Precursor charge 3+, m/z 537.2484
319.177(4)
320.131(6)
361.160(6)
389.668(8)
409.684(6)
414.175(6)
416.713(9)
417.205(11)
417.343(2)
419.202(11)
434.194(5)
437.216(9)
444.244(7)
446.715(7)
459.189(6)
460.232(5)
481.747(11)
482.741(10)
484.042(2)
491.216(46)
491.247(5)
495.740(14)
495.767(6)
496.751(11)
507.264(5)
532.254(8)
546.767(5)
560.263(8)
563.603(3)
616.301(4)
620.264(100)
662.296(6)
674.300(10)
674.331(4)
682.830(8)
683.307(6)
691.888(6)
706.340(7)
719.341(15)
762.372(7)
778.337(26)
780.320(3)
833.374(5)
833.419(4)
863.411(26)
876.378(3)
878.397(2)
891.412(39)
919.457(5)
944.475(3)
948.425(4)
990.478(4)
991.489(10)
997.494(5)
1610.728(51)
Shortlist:
* GGMNRFDLVEGDGSR	99%
Formula: C65H104N22O24S
Error: -5.0 ppm
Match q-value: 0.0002
Residues the ladder does not order: G1-M3, N4-D7, G13-R15
Peak assignments:
319.177(4) = y3+
320.131(6) = none
361.160(6) = none
389.668(8) = b7++
409.684(6) = none
414.175(6) = none
416.713(9) = y8++
417.205(11) = none
417.343(2) = none
419.202(11) = RFD internal
434.194(5) = y4+
437.216(9) = none
444.244(7) = none
446.715(7) = none
459.189(6) = none
460.232(5) = none
481.747(11) = none
482.741(10) = none
484.042(2) = none
491.216(46) = y5+
491.247(5) = none
495.740(14) = b9++
495.767(6) = none
496.751(11) = none
507.264(5) = none
532.254(8) = none
546.767(5) = none
560.263(8) = b10++
563.603(3) = none
616.301(4) = none
620.264(100) = y6+
662.296(6) = none
674.300(10) = none
674.331(4) = y12-NH3++
682.830(8) = y12++
683.307(6) = none
691.888(6) = none
706.340(7) = none
719.341(15) = y7+
762.372(7) = none
778.337(26) = b7+
780.320(3) = none
833.374(5) = none
833.419(4) = none
863.411(26) = none
876.378(3) = none
878.397(2) = none
891.412(39) = b8+
919.457(5) = none
944.475(3) = none
948.425(4) = none
990.478(4) = b9+
991.489(10) = none
997.494(5) = none
1610.728(51) = none

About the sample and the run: The specimen is from Nicotiana benthamiana. Conditions of this sample: material: leaf; treatment: TurboID-EYFP-p14 (bait); extract: streptavidin enrichment of biotinylated proteins; dose: 200 µM biotin; time: 40 h post-infiltration plus 6 h biotin; method: timsTOF Pro 2, DDA. Proteolytic enzyme: trypsin.